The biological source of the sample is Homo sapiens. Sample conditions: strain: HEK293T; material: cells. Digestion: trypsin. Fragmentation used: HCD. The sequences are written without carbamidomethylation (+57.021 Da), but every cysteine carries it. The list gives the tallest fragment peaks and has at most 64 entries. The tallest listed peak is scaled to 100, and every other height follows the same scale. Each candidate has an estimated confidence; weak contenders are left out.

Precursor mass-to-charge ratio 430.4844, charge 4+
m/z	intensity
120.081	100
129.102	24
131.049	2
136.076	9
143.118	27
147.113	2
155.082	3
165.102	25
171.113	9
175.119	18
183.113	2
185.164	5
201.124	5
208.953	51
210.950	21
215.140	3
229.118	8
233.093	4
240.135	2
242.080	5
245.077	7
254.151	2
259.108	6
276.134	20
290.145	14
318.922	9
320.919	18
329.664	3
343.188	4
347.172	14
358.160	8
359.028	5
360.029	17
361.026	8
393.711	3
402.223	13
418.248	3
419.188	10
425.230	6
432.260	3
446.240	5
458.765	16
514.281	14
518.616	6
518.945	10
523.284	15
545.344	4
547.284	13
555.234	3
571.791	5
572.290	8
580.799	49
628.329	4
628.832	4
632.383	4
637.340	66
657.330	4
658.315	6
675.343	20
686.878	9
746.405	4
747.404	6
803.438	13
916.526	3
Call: FQAVLDELKQKEDR
Certainty: 99%
Lower-ranked matches: nothing close
Modified residues: none | Molecular formula: C75H123N21O25 | Theoretical neutral mass: 1717.8999 Da | Explained intensity: 66% | Protein match: Transcription initiation factor TFIID subunit 7 (TAF7, Q15545) | Observed mass: 1717.908 Da
Fragment assignments:
120.081	imm(F)
637.340	y10^2
580.799	y9^2
143.118	int AV-CO
276.134	b2
675.343	y5
175.119	y1
458.765	y7^2
523.284	y8^2
514.281	b9-NH3^2
290.145	y2
347.172	b3
803.438	y6
547.284	y4
402.223	y6^2
419.188	y3
171.113	int AV
686.878	y11^2
358.160	int LDE
572.290	y9-NH3^2
229.118	int LD
245.077	int DE
259.108	b2-NH3
425.230	y10^3
658.315	y5-NH3
446.240	b4
571.791	y9-H2O^2
201.124	int LD-CO
657.330	b6-NH3
628.832	y10-NH3^2
916.526	y7
418.248	a4
393.711	y6-NH3^2
329.664	y5-NH3^2